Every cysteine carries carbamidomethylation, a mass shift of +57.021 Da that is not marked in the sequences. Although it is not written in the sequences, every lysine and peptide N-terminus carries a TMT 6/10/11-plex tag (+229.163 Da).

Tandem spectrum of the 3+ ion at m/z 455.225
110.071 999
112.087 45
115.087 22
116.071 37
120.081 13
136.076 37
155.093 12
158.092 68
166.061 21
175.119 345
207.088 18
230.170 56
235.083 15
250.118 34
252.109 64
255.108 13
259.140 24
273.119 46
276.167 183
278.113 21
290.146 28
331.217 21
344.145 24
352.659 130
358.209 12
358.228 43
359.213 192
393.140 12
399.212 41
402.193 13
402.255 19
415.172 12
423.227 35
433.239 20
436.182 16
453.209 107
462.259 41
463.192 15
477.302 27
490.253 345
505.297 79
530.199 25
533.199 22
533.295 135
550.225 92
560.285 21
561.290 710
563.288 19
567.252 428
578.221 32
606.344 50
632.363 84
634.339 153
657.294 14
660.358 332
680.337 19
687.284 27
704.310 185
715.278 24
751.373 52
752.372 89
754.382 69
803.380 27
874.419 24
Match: EMAVHNYDR
Confidence in the match: high
Competing matches: nothing close
Elemental formula: C55[13C]4H91N16[15N]O18S | Calculated monoisotopic mass: 1362.6553 Da | Intensity explained: 80% | Bond coverage: 8 of 8 | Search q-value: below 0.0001 | Protein match: Microsomal triglyceride transfer protein large subunit (Mttp, O08601) | Location: 598-606 | Neutral mass: 1362.653 Da | Order taken from the database: none
Ion assignments: imm H = 110.071, imm R-NH3 = 112.087, imm Y = 136.076, y1-NH3 = 158.092, y1 = 175.119, tag ion = 230.170, int NY-CO = 250.118, int HN = 252.109, y2-NH3 = 273.119, int NY = 278.113, y2 = 290.146, a1 = 331.217, y5-NH3++ = 344.145, y5++ = 352.659, b1 = 359.213, int NYD = 393.140, b5++ = 399.212, y6++ = 402.193, int HNY = 415.172, y3-NH3 = 436.182, y3 = 453.209, a2 = 462.259, b2 = 490.253, int HNYD = 530.199, a3 = 533.295, y4-NH3 = 550.225, b3 = 561.290, y4 = 567.252, a4 = 632.363, b4 = 660.358, y5-NH3 = 687.284, y5 = 704.310, y6 = 803.380, y7 = 874.419

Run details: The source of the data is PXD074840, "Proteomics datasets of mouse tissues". Taxon: Mus musculus. Experimental condition: strain: C57BL/6N; sex: male and female mixed in TMT set. Peptides were generated by digestion with trypsin. Setup: Orbitrap Exploris 240, HCD.